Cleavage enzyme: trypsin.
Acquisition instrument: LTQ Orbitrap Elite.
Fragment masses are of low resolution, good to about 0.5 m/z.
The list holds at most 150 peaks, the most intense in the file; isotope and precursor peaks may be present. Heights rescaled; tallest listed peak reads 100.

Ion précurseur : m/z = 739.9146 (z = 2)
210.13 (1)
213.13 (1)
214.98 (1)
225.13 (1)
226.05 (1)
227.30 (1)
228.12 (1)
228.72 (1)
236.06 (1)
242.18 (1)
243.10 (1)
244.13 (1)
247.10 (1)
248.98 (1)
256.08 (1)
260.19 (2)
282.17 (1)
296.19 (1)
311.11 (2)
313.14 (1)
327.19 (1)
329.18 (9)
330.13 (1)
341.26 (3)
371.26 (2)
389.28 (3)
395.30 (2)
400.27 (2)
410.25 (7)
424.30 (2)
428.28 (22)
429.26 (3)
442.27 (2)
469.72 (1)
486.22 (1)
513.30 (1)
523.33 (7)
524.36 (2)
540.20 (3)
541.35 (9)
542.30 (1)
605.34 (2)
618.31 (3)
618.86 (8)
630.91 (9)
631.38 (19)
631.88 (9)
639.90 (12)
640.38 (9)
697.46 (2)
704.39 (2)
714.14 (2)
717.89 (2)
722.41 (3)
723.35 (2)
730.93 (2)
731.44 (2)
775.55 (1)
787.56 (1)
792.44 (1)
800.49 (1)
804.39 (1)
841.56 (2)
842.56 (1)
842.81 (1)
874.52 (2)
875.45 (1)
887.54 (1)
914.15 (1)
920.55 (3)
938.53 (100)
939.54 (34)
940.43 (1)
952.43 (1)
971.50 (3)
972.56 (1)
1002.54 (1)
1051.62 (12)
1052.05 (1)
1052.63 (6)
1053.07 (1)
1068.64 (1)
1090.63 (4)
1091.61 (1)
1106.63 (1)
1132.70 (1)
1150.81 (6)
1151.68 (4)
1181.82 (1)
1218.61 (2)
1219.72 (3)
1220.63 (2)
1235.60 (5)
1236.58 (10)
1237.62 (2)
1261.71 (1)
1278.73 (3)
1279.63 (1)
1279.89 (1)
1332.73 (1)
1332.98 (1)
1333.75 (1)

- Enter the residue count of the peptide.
  13 residues long.

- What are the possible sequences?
  TVQVIPHVTDEIK (confident)

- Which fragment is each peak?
  y8 at 938.53, y8 iso1 at 939.54, b4 at 428.28, y9 at 1051.62, y11 2+ at 639.90, b5 at 541.35, b3 at 329.18, y11-H2O 2+ at 630.91, b5-H2O at 523.33, b4-H2O at 410.25, y10 at 1150.81, b10 at 1090.63, y10 iso1 at 1151.68, b11 at 1219.72, y3 at 389.28, b4 iso1 at 429.26, y11 at 1278.73, y8-H2O at 920.55, b8 at 874.52, parent-H2O 2+ at 730.93, y5 at 605.34, y7 at 841.56, b3-H2O at 311.11, b11 iso1 at 1220.63, y6 at 704.39, b10 iso1 at 1091.61, b5 iso1 at 542.30, y11 iso1 at 1279.63, y7 iso1 at 842.56, b8 iso1 at 875.45

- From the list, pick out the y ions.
  y3, y5, y6, y7, y8, y9, y10 and y11.

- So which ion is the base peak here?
  m/z 938.53 is due to y8, that is, the last 8 residues (PHVTDEIK), charge 1+.

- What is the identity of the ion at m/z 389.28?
  Ion y3 is the peak at m/z 389.28: the last 3 residues (EIK), charge 1+.

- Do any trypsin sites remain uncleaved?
  There are none.